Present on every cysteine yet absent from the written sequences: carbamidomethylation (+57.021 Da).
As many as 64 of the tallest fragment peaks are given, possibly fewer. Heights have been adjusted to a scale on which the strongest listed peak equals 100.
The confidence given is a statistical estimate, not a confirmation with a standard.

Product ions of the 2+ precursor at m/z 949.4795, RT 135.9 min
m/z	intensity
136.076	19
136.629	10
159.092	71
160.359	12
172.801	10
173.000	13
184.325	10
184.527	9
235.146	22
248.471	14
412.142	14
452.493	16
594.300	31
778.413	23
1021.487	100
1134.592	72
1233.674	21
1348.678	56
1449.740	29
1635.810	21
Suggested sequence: VYWTDVINEAIFSANR (secure)
Mods: none | Calculated mass: 1896.9370 Da | Mass error: +3.9 ppm | Explained intensity: 81% | Backbone bonds with an ion: 8 of 15 | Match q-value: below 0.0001 | Measured neutral mass: 1896.944 Da
Marked peaks: 594.300 -> y5 | 778.413 -> y7 | 1021.487 -> y9 | 1134.592 -> y10 | 1233.674 -> y11 | 1348.678 -> y12 | 1449.740 -> y13 | 1635.810 -> y14 | 235.146 -> a2 | 136.076 -> immonium Y | 159.092 -> immonium W

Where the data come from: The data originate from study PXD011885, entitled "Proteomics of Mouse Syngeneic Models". The sample was prepared from Mus musculus. Conditions of this sample: strain: 4T1; tumor type: breast cancer; extract: membrane-enriched fraction. Cleaved with trypsin. Acquisition: HCD on Q Exactive.